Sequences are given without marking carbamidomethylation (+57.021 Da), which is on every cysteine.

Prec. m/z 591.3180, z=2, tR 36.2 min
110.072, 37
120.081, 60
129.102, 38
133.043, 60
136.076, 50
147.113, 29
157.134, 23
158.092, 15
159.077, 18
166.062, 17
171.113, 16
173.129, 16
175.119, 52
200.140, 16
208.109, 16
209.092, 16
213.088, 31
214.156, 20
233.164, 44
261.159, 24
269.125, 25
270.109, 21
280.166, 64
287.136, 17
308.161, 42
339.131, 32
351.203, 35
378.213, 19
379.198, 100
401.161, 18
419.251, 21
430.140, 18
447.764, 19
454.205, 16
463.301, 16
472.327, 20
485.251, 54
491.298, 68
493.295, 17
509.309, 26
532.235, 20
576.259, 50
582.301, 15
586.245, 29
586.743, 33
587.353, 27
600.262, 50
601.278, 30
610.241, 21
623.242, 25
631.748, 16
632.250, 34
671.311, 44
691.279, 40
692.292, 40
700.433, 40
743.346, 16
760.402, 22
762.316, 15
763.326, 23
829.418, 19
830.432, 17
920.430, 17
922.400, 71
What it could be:
1) TGEGHLDALLR (0.99)
Molecular formula: C50H84N16O17 | Theoretical neutral mass: 1180.6200 Da | Intensity explained: 16% | Backbone bonds with an ion: 7 of 10 | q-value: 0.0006 | Source protein: Aminopeptidase (npepps, A0A8M1NSE3) | Residues: 651-661 | Measured neutral mass: 1180.621 Da
Fragment assignments: imm H = 110.072, y1-NH3 = 158.092, b2 = 159.077, y1 = 175.119, b3-H2O = 270.109, y7^2+ = 419.251, y8^2+ = 447.764, y4 = 472.327, y5 = 587.353, b7-H2O = 692.292, y6 = 700.433

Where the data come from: Sample source (organism): Danio rerio. Sample details: material: gastrointestinal tract. The peptides result from digestion with trypsin. MS instrument: Q Exactive HF | fragmentation: HCD.